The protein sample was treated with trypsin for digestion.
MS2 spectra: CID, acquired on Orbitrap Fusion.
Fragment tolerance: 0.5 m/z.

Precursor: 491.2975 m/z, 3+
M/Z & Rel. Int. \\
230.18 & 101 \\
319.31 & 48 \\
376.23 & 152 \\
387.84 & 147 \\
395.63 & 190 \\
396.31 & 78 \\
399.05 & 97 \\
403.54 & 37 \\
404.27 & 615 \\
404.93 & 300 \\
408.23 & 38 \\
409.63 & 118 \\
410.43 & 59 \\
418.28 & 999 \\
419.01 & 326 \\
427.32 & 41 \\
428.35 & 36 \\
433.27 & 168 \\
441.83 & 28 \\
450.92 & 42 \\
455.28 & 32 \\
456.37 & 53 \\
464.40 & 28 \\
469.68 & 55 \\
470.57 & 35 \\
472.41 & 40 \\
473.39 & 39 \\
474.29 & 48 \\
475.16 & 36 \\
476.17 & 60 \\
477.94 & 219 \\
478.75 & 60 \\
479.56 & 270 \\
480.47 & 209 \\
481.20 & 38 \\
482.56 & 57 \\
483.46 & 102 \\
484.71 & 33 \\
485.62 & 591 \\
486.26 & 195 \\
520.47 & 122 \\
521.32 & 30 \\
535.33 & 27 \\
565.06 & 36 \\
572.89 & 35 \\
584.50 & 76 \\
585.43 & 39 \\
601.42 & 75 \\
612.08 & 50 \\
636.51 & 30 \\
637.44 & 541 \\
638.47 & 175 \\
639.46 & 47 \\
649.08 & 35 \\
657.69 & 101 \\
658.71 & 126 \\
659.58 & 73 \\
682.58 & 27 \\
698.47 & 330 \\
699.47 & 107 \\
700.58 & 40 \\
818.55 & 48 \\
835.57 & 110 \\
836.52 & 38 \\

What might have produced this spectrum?
(tmt)-ILQNHFGGK(tmt)
Reliability: 99%

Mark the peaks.
y1 = 376.23 | y2 = 433.27 | y4 = 637.44 | y4++ = 319.31 | y5++ = 387.84 | b2 = 456.37 | b3 = 584.50 | b4 = 698.47 | b5 = 835.57 | b5++ = 418.28 | b7++ = 520.47 | precursor-H2O+++ = 485.62 | b3 13C = 585.43 | y4 13C = 638.47 | b4 13C = 699.47 | b5 13C = 836.52

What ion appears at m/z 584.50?
The annotation at m/z 584.50 is b3, which stands for the first 3 residues (ILQ), charge 1+.

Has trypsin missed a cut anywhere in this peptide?
No missed cleavages.

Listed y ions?
y1, y2, y4 and y5.